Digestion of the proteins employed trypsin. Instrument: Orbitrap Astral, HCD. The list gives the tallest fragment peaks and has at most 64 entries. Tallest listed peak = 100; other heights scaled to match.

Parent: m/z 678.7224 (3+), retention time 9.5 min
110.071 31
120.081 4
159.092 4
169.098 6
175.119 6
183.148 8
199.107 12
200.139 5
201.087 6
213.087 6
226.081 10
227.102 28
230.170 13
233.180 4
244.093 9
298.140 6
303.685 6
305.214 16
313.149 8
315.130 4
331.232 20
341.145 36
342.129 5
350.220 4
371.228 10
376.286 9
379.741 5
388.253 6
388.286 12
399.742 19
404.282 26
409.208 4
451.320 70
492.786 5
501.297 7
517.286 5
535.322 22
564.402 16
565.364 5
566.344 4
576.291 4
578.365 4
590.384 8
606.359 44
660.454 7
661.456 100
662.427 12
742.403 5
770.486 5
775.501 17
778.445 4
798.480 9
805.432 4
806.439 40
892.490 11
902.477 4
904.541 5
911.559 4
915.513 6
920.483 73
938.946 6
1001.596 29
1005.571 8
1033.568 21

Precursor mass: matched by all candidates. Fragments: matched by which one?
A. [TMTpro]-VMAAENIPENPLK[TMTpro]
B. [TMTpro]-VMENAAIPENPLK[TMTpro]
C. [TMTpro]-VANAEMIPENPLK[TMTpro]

Choice A ([TMTpro]-VMAAENIPENPLK[TMTpro]).

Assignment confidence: secure
Fragment annotation:
199.107: PE-CO internal
201.087: AE internal
226.081: EN-H2O internal
227.102: PE internal
244.093: EN internal
305.214: whole tag
315.130: AEN internal
331.232: y3^2+
341.145: PEN internal
376.286: a1
379.741: y4-NH3^2+
388.253: y4^2+
404.282: b1
451.320: y1
492.786: y6-NH3^2+
501.297: y6^2+
535.322: b2
564.402: y2
578.365: a3
606.359: b3
661.456: y3
775.501: y4
778.445: a5
806.439: b5
892.490: a6
902.477: b6-H2O
904.541: y5
920.483: b6
1001.596: y6
1005.571: a7
1033.568: b7